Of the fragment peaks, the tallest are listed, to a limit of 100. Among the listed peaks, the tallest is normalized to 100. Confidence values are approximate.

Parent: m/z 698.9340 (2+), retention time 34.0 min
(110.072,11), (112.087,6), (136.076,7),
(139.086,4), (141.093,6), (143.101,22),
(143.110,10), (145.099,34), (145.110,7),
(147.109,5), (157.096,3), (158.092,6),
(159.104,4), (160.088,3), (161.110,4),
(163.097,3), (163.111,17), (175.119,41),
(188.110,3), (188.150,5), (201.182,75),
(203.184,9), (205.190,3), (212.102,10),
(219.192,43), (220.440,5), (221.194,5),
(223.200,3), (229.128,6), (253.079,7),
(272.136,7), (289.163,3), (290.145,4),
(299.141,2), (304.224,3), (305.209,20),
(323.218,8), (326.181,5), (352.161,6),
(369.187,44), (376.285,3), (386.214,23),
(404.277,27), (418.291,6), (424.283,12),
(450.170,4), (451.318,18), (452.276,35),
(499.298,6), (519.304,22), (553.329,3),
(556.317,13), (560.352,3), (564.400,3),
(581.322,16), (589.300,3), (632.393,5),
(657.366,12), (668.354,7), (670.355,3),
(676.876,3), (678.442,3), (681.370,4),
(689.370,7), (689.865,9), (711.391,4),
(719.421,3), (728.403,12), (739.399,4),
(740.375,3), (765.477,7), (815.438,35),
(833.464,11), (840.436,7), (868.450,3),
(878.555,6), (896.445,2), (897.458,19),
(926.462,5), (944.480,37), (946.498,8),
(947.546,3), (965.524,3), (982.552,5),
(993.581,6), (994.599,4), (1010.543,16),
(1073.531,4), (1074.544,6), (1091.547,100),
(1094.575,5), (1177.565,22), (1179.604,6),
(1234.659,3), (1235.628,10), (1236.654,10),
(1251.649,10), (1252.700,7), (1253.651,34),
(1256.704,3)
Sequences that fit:
1. (itraq8)-VDISNIK(itraq8) (fairly confident, 90%)
PTMs: an iTRAQ 8-plex tag on the N-terminus and an iTRAQ 8-plex tag on K7
Elemental formula: C48[13C]14H109N15[15N]2O18
Precursor mass error: -0.9 ppm
Assignments:
404.277 → b1
519.304 → b2
305.209 → tag ion
451.318 → y1
833.464 → b5
765.477 → y4
878.555 → y5
993.581 → y6
632.393 → b3
564.400 → y2
719.421 → b4
376.285 → a1
678.442 → y3
Likely also present: (itraq8)-FESATGLPNR, 2+, precursor 698.38. Ions: y1 175.119, y2 289.163, y3 386.214, y4 499.298, y5 556.317, b2 581.322, y6 657.366, b3 668.354, y7 728.403, y8 815.438, b5 840.436, b6 897.458, y9 944.480, b7 1010.543

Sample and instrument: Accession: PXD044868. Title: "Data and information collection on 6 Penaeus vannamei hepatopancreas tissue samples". Material from Penaeus vannamei was analysed. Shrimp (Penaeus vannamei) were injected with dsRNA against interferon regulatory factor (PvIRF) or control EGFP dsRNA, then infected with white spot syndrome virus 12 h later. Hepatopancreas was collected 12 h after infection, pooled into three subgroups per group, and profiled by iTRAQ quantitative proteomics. enzyme=trypsin. Run on Q Exactive HF.